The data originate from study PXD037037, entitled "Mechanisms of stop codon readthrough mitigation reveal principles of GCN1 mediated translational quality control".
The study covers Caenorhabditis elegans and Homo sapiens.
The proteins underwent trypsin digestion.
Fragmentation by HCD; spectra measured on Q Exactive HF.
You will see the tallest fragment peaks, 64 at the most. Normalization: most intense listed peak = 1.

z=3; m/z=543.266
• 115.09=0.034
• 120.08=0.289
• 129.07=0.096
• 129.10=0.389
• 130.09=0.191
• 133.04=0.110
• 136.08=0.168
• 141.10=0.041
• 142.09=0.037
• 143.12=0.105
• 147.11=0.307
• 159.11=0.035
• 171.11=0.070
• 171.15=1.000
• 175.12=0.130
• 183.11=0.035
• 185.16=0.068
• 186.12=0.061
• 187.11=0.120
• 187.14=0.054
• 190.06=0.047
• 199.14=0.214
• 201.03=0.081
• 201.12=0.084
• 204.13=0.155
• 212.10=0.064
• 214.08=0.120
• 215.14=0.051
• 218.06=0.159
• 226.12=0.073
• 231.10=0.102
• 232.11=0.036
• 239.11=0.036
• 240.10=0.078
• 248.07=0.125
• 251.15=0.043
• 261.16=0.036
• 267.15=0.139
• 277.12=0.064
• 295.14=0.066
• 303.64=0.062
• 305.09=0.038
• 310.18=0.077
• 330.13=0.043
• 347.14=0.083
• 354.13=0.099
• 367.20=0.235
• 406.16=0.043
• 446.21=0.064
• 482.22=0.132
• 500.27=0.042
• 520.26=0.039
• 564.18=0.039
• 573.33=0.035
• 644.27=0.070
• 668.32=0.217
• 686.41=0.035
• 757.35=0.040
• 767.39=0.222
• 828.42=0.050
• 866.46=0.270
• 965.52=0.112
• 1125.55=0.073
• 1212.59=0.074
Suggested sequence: VVGC(cam)SC(cam)VVVK(cm)DYGK
How sure: 75%
Not ruled out: other (prob. 25%)
Matched peaks: 129.10 is y1-H2O; 130.09 is y1-NH3; 133.04 is imm. C(cam); 136.08 is imm. Y; 147.11 is y1; 171.15 is a2; 186.12 is y2-H2O; 187.11 is y2-NH3; 190.06 is internal-GC(cam)-CO; 199.14 is b2; 204.13 is y2; 218.06 is internal-GC(cam); 248.07 is internal-C(cam)S; 305.09 is internal-GC(cam)S; 347.14 is internal-SC(cam)V; 367.20 is y3; 446.21 is internal-SC(cam)VV; 482.22 is y4; 500.27 is internal-VVK(cm)D; 668.32 is y5; 767.39 is y6; 866.46 is y7; 965.52 is y8; 1125.55 is y9; 1212.59 is y10